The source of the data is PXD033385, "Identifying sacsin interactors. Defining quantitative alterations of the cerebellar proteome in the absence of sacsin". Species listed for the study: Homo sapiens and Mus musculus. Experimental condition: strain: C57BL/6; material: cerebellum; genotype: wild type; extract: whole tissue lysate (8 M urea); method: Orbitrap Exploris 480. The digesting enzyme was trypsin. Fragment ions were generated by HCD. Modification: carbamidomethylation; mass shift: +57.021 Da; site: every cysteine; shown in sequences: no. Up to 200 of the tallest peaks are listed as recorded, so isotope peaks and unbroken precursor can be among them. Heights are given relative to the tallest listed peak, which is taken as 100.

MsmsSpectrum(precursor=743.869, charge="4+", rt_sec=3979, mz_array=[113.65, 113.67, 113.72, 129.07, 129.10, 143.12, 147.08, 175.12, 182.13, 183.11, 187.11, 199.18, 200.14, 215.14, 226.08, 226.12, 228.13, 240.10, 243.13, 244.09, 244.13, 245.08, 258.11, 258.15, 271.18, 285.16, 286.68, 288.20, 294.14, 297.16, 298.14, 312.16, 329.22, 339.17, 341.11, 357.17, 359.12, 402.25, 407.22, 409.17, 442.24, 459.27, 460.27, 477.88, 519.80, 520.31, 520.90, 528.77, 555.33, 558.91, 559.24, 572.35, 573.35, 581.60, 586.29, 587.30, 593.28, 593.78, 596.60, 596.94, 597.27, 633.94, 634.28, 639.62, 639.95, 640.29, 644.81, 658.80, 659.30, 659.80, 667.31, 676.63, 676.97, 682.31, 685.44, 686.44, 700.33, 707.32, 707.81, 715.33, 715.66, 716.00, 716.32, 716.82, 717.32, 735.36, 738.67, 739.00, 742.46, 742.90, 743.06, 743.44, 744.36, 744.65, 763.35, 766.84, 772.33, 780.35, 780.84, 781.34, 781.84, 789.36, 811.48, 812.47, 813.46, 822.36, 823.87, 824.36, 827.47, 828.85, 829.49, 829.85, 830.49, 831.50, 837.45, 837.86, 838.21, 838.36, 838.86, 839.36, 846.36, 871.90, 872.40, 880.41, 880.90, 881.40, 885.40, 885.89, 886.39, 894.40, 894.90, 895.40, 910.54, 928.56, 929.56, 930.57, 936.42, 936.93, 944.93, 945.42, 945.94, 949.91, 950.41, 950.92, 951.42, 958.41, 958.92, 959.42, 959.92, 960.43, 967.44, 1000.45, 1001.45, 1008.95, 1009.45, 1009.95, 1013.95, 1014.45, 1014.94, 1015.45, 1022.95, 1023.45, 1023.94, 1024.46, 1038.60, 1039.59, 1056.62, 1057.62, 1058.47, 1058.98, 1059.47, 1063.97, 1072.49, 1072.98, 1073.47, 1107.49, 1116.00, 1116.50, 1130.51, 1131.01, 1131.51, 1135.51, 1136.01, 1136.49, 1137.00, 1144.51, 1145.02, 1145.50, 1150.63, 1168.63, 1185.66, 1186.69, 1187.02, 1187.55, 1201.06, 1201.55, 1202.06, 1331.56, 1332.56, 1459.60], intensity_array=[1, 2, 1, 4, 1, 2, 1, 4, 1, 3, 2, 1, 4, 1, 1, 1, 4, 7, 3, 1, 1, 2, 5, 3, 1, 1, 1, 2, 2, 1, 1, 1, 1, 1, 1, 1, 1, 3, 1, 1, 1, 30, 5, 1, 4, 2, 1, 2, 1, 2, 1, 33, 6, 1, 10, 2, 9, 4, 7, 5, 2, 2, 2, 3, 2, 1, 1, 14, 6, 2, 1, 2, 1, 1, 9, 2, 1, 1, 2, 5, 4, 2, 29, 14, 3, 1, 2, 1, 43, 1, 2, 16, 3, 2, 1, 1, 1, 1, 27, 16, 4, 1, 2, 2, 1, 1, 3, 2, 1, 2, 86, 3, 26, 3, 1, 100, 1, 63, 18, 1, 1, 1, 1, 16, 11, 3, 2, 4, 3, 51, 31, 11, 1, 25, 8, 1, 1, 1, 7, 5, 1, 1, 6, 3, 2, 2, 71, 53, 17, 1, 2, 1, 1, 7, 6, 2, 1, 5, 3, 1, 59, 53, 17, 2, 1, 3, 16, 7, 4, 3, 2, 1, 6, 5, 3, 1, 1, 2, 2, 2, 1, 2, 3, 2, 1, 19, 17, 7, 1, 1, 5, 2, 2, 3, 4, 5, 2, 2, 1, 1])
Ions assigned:
175.12 y1
288.20 y2
402.25 y3
459.27 y4
572.35 y5
286.68 y5²⁺
685.44 y6
829.49 y8
928.56 y9
1056.62 y10
1185.66 y11
586.29 b5
407.22 b7²⁺
528.77 b9²⁺
593.28 b10²⁺
658.80 b11²⁺
716.32 b12²⁺
477.88 b12³⁺
780.84 b13²⁺
520.90 b13³⁺
837.86 b14²⁺
558.91 b14³⁺
894.40 b15²⁺
596.60 b15³⁺
958.92 b16²⁺
639.62 b16³⁺
1022.95 b17²⁺
682.31 b17³⁺
1072.49 b18²⁺
715.33 b18³⁺
1116.00 b19²⁺
1144.51 b20²⁺
763.35 b20³⁺
1201.06 b21²⁺
271.18 y2-NH3
442.24 y4-NH3
555.33 y5-NH3
811.48 y8-H2O
910.54 y9-H2O
1038.60 y10-H2O
1039.59 y10-NH3
519.80 y10-H2O²⁺
1168.63 y11-NH3
707.32 b12-H2O²⁺
707.81 b12-NH3²⁺
772.33 b13-NH3²⁺
828.85 b14-H2O²⁺
885.40 b15-H2O²⁺
885.89 b15-NH3²⁺
950.41 b16-NH3²⁺
1013.95 b17-H2O²⁺
1014.45 b17-NH3²⁺
1063.97 b18-NH3²⁺
1107.49 b19-NH3²⁺
1135.51 b20-H2O²⁺
187.11 internal VS
200.14 internal NL-CO
215.14 internal LE-CO
226.08 internal EN-H2O
226.12 internal VSG-H2O
228.13 internal NL
240.10 internal EQ-H2O
243.13 internal LE
244.09 internal EN
244.13 internal VSG
245.08 internal DE
258.11 internal EQ
258.15 internal SGI
285.16 internal IGN
339.17 internal ENL-H2O
341.11 internal DEN-H2O
357.17 internal ENL
359.12 internal DEN
460.27 y4 iso1
520.31 y10-H2O²⁺ iso1
559.24 b14³⁺ iso1
573.35 y5 iso1
587.30 b5 iso1
593.78 b10²⁺ iso1
596.94 b15³⁺ iso1
597.27 b15³⁺ iso2
639.95 b16³⁺ iso1
640.29 b16³⁺ iso2
659.30 b11²⁺ iso1
659.80 b11²⁺ iso2
686.44 y6 iso1
715.66 b18³⁺ iso1
716.00 b18³⁺ iso2
716.82 b12²⁺ iso1
717.32 b12²⁺ iso2
781.34 b13²⁺ iso1
781.84 b13²⁺ iso2
830.49 y8 iso1
831.50 y8 iso2
838.36 b14²⁺ iso1
838.86 b14²⁺ iso2
839.36 b14²⁺ iso3
886.39 b15-NH3²⁺ iso1
894.90 b15²⁺ iso1
895.40 b15²⁺ iso2
929.56 y9 iso1
930.57 y9 iso2
950.92 b16-NH3²⁺ iso1
951.42 b16-NH3²⁺ iso2
959.42 b16²⁺ iso1
959.92 b16²⁺ iso2
960.43 b16²⁺ iso3
1014.94 b17-NH3²⁺ iso1
1015.45 b17-NH3²⁺ iso2
1023.45 b17²⁺ iso1
1023.94 b17²⁺ iso2
1057.62 y10 iso1
1116.50 b19²⁺ iso1
1136.01 b20-H2O²⁺ iso1
1145.02 b20²⁺ iso1
1201.55 b21²⁺ iso1
1202.06 b21²⁺ iso2
Peptide candidates:
  RVTNDARENEMDENLEQVSGIIGNLR | very high, 99%
Matched intensity: 83%; Bonds covered: 19 of 25; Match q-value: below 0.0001; Protein match: Synaptosomal-associated protein 25 (SNAP25, P60880); Species: Homo sapiens; Measured neutral mass: 2971.447 Da